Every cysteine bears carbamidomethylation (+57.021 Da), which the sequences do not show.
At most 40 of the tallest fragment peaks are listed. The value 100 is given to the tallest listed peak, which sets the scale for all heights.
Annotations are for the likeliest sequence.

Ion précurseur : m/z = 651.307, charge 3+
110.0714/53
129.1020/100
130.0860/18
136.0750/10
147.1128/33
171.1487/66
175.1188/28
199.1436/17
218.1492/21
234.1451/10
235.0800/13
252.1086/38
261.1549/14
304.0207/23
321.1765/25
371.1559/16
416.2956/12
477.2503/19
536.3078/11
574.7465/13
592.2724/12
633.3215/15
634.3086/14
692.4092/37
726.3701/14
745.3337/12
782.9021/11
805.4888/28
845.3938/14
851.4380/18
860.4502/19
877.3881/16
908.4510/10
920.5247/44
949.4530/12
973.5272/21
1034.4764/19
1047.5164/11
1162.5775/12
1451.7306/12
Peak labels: 147.1128 is y1, 218.1492 is y2, 477.2503 is y5, 592.2724 is y6, 1034.4764 is y10, 1162.5775 is y11, 877.3881 is y16++, 199.1436 is b2, 129.1020 is y1-H2O, 130.0860 is y1-NH3, 845.3938 is y16-CH4SO++, 171.1487 is a2
Peptide call: VVNDM(+15.99)SQKAEELDGAMAK, probability 0.90
PTMs: oxidation on M5
Monoisotopic mass: 1950.9027 Da
Intensity explained: 39%
Backbone bonds with an ion: 7 of 17
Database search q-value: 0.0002
Source protein: Methyl-accepting chemotaxis protein signaling domain protein (HCBAA847_1831, A0AAI8MP18)
Location: 512-529
Taxon: Helicobacter cinaedi
Residues the ladder does not order: N3-Q7, A9-L12, G14-M16

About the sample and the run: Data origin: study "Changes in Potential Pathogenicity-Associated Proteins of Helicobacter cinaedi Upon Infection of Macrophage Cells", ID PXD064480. The sample was obtained from Helicobacter cinaedi CCUG 18818 = ATCC BAA-847. Sample conditions: strain: ATCC BAA-847. Enzyme used for proteolysis: trypsin. Acquired on Q Exactive HF.